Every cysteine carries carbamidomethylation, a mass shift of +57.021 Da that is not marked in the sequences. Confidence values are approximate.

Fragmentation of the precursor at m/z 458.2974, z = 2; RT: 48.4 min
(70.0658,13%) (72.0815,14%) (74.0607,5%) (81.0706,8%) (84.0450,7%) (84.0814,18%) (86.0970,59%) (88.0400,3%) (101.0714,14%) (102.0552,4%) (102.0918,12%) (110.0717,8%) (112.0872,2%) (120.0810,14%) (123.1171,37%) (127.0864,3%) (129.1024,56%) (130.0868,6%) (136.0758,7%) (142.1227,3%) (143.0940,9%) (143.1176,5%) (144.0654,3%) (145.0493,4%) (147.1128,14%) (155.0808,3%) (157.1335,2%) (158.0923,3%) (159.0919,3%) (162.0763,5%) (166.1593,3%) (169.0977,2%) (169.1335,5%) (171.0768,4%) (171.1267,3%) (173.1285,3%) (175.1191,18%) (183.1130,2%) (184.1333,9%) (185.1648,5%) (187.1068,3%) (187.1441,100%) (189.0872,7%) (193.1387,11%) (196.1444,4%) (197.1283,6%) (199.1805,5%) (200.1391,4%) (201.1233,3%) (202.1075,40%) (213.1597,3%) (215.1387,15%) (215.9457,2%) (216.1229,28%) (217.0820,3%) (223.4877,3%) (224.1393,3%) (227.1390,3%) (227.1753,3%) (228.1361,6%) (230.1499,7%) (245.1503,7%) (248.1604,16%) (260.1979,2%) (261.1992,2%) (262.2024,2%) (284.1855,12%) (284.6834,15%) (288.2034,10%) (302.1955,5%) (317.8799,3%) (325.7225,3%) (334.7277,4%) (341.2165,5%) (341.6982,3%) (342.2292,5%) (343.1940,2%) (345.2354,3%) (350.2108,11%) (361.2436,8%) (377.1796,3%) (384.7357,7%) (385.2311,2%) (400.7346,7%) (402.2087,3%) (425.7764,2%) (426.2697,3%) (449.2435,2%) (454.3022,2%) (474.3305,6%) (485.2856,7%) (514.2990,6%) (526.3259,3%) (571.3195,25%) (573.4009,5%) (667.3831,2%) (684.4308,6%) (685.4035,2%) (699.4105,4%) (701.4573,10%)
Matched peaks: [(72.08, "imm(V)"), (74.06, "a(1)"), (84.05, "imm(Q-NH3)"), (84.08, "imm(K-NH3)"), (86.10, "imm(L/I)"), (101.07, "imm(Q)"), (129.10, "y(1)-H2O"), (130.09, "y(1)-NH3"), (147.11, "y(1)"), (187.14, "a(2)"), (197.13, "b(2)-H2O"), (215.14, "b(2)"), (230.15, "y(2)-H2O"), (248.16, "y(2)"), (341.22, "int. IQV"), (342.23, "y(6)-H2O++"), (343.19, "b(3)"), (361.24, "y(3)"), (454.30, "int. IQVI"), (474.33, "y(4)"), (573.40, "y(5)"), (684.43, "y(6)-NH3"), (701.46, "y(6)")]
Proposed peptides:
  TIQVILTK (prob. 99%)
Modified residues: none; Precursor mass error: +0.2 ppm; Explained intensity: 44%; From protein: Large ribosomal subunit protein bL9c (rpl9, D1J712); Position in protein: 5-12; Organism: Ectocarpus siliculosus; Order taken from the database: T1-I2

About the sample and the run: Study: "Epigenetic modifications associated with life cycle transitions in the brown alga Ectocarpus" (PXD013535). In terms of species, the sample is from Ectocarpus siliculosus. Sample details: strain: Ec32; material: histones from isolated nuclei; extract: acid-extracted histones, SDS-PAGE gel band, protease digest. Enzyme: trypsin. Mass spectrometer: Q Exactive HF-X. Fragmentation method: HCD.